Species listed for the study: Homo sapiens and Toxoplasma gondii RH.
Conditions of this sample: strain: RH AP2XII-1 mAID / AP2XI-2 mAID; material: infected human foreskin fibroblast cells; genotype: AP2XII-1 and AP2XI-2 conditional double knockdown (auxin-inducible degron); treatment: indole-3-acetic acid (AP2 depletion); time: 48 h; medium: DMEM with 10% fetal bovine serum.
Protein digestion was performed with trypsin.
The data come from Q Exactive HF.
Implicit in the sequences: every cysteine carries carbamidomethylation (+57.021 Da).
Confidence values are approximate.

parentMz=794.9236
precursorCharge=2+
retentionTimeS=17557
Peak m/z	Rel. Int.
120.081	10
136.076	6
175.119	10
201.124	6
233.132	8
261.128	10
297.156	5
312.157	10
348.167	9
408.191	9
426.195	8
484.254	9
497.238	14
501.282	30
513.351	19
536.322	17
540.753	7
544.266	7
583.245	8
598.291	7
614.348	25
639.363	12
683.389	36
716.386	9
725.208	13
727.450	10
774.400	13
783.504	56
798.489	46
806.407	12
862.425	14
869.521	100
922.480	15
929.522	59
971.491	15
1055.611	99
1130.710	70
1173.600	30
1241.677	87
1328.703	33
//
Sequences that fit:
  M[Oxidation]LSWWAALLPQTR: 0.99
Calculated mass: 1587.8232 Da
Mass error: +6.0 ppm
Share of listed intensity explained: 47%
Bond coverage: 8 of 12
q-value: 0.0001
Stretches of unproven order: M1-L2, P10-T12
Fragment ions: 175.119 = y1 | 501.282 = y4 | 727.450 = y6 | 798.489 = y7 | 869.521 = y8 | 1055.611 = y9 | 1241.677 = y10 | 1328.703 = y11 | 261.128 = b2 | 484.254 = y4-NH3 | 233.132 = a2 | 201.124 = int(LS)